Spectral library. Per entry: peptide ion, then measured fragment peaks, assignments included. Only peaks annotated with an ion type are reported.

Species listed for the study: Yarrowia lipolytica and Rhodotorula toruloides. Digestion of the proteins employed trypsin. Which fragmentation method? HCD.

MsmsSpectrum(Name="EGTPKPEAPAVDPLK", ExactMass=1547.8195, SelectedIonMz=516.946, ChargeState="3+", mz=[129.101,130.085,141.101,147.112,169.060,169.096,213.086,226.154,227.102,270.107,298.139,357.249,370.220,383.192,396.697,426.234,452.250,454.229,472.275,518.785,523.287,571.344,582.834,593.329,631.359,642.381,681.882,701.389,721.350,739.433,792.387,810.402,960.473,1036.565], rel_int=[128,50,55,152,31,78,73,132,32,58,76,514,999,287,45,50,52,84,87,51,287,241,47,39,67,344,42,33,304,607,360,128,37,135], ann=["y1-H2O+","y1-NH3+","internal-AP-CO","y1+","b2-H2O+","internal-AP","internal-DP","internal-PK","internal-PE","b3-H2O+","internal-PEA","y3+","y7++","internal-PAVD","b8-H2O++","internal-KPEA","internal-PKPE","b9++","y4+","y10++","internal-PKPEA","y5+","y11++","internal-PAVDPL","y12++","y6+","y13++","y14-H2O++","b7-H2O+","y7+","b8-H2O+","b8+","b10-H2O+","y10+"])
Probability correct: 0.99

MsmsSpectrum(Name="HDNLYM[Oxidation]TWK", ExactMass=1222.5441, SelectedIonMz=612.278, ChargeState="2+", mz=[110.070,129.101,130.085,136.074,147.111,159.090,253.090,333.188,349.123,367.136,395.656,434.235,452.221,480.216,580.275,581.271,603.271,643.280,726.319,744.332,790.317,857.413,873.353,891.362,907.456,971.453,1086.478], rel_int=[423,89,53,34,159,168,325,115,42,54,43,49,34,89,999,68,152,89,40,77,67,40,76,64,132,211,246], ann=["Imm-H","y1-H2O+","y1-NH3+","Imm-Y","y1+","Imm-W","b2+","y2+","b3-H2O+","b3+","b6++","y3+","a4+","b4+","parent-CH4SO++","y4+","parent-H2O++","b5+","y5-H2O+","y5+","b6+","y6+","b7-H2O+","b7+","y7-CH4SO+","y7+","y8+"])
Probability correct: 0.99

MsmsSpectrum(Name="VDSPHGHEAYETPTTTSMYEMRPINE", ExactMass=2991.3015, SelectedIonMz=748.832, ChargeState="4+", mz=[136.074,148.059,199.107,245.076,262.102,293.112,465.706,472.239,526.246,547.239,580.251,611.760,628.341,653.277,662.284,710.812,742.356,752.327,759.382,761.333,802.851,811.859,853.376,859.370,871.401,888.422,896.891,905.896,930.411,962.414,971.417,1034.459,1051.487,1093.465,1182.530,1222.510,1269.564,1305.550,1323.561], rel_int=[422,122,65,115,250,95,119,224,83,76,65,263,266,224,473,62,73,221,622,244,236,156,254,74,84,705,466,202,109,158,136,100,999,118,265,231,149,240,444], ann=["Imm-Y","y1+","internal-TP","y2-NH3+","y2+","internal-YE","b9++","y4+","y8++","b10++","internal-YEMR","b11++","y5+","b12-H2O++","b12++","b13++","y6-NH3+","b14-H2O++","y6+","b14++","b15-H2O++","b15++","b16-H2O++","b8+","y7-NH3+","y7+","b17-H2O++","b17++","b9+","b18-H2O++","b18++","y8-NH3+","y8+","b10+","y9+","b11+","y10+","b12-H2O+","b12+"])
Probability correct: 0.99

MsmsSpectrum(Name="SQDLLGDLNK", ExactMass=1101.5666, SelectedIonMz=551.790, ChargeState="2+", mz=[129.102,130.086,147.113,188.103,198.087,199.071,201.123,216.098,229.118,244.093,244.130,261.155,286.140,313.114,314.098,331.125,342.202,374.240,400.184,416.212,426.198,427.182,444.209,489.266,499.269,529.295,539.284,540.269,542.787,543.279,546.289,557.293,642.349,659.372,772.455,869.471,870.460,887.482,998.512], rel_int=[84,17,53,23,20,56,33,419,35,21,24,111,30,20,89,405,27,84,18,77,22,49,119,57,54,35,23,26,28,41,552,42,19,462,257,20,30,999,65], ann=["y1-H2O+","y1-NH3+","y1+","a2+","b2-H2O+","b2-NH3+","internal-DL-CO","b2+","internal-DL","internal-QD","y2-NH3+","y2+","internal-LGD","b3-H2O+","b3-NH3+","b3+","internal-DLL","y3+","internal-GDLN","a4+","b4-H2O+","b4-NH3+","b4+","y4+","y9-H2O++","a5+","b5-H2O+","b5-NH3+","parent-H2O++","parent-NH3++","y5+","b5+","y6-NH3+","y6+","y7+","y8-H2O+","y8-NH3+","y8+","y9-NH3+"])
Probability correct: 0.99

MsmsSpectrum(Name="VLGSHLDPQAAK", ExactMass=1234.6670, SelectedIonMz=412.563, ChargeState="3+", mz=[110.070,129.101,130.085,147.112,171.112,185.164,213.159,218.149,225.097,226.117,264.109,282.119,289.186,297.154,366.176,368.191,395.203,400.221,440.237,483.753,503.259,512.264,514.298,559.803,568.806,629.325,742.409,879.471], rel_int=[392,227,151,256,58,597,113,213,109,83,121,297,169,75,107,70,231,40,531,197,93,836,999,95,647,289,398,44], ann=["Imm-H","y1-H2O+","y1-NH3+","y1+","internal-LG","a2+","b2+","y2+","internal-SH","internal-PQ","internal-GSH-H2O","internal-GSH","y3+","internal-PQA","internal-HLD","internal-PQAA","internal-LGSH","y4-NH3+","y8++","y9++","y10-H2O++","y10++","y5+","y11-H2O++","y11++","y6+","y7+","y8+"])
Probability correct: 0.99

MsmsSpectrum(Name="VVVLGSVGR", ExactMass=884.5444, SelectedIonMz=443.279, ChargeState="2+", mz=[171.148,175.118,185.164,199.143,213.159,215.113,232.140,298.212,312.227,331.208,344.209,411.297,418.240,457.253,475.262,588.346,669.409,670.393,687.414,786.482], rel_int=[608,48,121,542,60,12,14,197,26,14,30,12,63,18,716,609,11,14,999,75], ann=["a2+","y1+","internal-VL-CO","b2+","internal-VL","y2-NH3+","y2+","b3+","internal-VVL","y3+","y7++","b4+","y4+","y5-H2O+","y5+","y6+","y7-H2O+","y7-NH3+","y7+","y8+"])
Probability correct: 0.99